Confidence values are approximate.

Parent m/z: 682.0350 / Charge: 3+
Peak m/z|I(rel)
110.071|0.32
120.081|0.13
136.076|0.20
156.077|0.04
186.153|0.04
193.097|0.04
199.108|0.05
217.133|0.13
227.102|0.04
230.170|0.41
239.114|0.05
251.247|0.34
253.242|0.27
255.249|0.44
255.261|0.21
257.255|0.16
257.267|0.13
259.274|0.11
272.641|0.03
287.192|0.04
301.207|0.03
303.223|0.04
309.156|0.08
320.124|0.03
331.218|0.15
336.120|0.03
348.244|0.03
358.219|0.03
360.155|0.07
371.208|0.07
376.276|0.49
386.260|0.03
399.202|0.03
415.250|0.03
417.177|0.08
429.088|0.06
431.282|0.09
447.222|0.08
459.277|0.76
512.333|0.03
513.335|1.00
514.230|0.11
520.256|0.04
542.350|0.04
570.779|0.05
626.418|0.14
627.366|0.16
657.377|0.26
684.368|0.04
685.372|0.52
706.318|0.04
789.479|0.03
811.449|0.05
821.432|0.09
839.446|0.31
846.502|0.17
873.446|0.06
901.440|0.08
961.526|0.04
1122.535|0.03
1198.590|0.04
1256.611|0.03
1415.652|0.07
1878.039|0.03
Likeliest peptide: [TMT6plex]-TQPEPGPFDGYIHK[TMT6plex]
Match probability: 0.99
Modifications: a TMT 6/10/11-plex tag on the N-terminus and a TMT 6/10/11-plex tag on K14
Precursor mass error: +0.0 ppm
Share of listed intensity explained: 64%
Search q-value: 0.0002
Protein match: Sulfotransferase (A0A3Q2E8V0)
Taxon: Cyprinodon variegatus
Measured neutral mass: 2043.083 Da
Order not shown by the fragments: P3-E4, P5-G6, P7-F8
Matched peaks: [(110.071, "imm. H"), (120.081, "imm. F"), (136.076, "imm. Y"), (199.108, "int. PE-CO"), (227.102, "int. PE"), (230.170, "intact tag"), (303.223, "a1"), (320.124, "int. FDG"), (331.218, "b1"), (336.120, "int. DGY"), (360.155, "int. PFD"), (376.276, "y1"), (399.202, "int. PGPF"), (417.177, "int. GPFD"), (431.282, "a2"), (459.277, "b2"), (513.335, "y2"), (514.230, "int. PGPFD"), (626.418, "y3"), (657.377, "a4"), (685.372, "b4"), (789.479, "y4"), (811.449, "a6"), (821.432, "b6-H2O"), (839.446, "b6"), (846.502, "y5"), (961.526, "y6"), (1198.590, "b9")]

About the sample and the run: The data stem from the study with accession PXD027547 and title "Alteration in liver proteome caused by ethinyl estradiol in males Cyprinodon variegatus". Sample source (organism): Cyprinodon variegatus. The sample: run type: fraction series; material: liver; sex: male; TMT mix: 5 ethinyl estradiol 100 ng/L pools and 5 solvent control (DMSO) pools; time: 7 days exposure. Digestion enzyme: trypsin. What were the spectra measured on? LTQ Orbitrap Elite.